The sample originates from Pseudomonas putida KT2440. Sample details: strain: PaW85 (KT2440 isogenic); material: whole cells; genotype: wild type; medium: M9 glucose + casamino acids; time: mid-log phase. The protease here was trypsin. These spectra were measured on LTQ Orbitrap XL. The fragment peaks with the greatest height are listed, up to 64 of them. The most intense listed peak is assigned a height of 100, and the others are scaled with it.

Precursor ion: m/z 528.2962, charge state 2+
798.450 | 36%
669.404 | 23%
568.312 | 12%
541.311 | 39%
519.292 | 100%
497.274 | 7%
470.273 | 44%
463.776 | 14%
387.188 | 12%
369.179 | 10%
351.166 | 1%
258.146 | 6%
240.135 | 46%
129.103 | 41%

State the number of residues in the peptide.
Residue count: 9.

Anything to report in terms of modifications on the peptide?
No, nothing to report.

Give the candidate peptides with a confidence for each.
EKEKAPTPR
Confidence in the match: 99%

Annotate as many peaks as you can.
y4+ = 470.273; y5+ = 541.311; y6+ = 669.404; y7+ = 798.450; y8++ = 463.776; b2+ = 258.146; b3+ = 387.188; b2-H2O+ = 240.135; b3-H2O+ = 369.179; b4-H2O+ = 497.274; b5-H2O+ = 568.312; p-H2O++ = 519.292

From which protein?
Translation initiation factor IF-2 (infB, Q88DV7), residues 217 to 225.

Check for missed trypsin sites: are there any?
Count: 2. Location: after K2 and K4.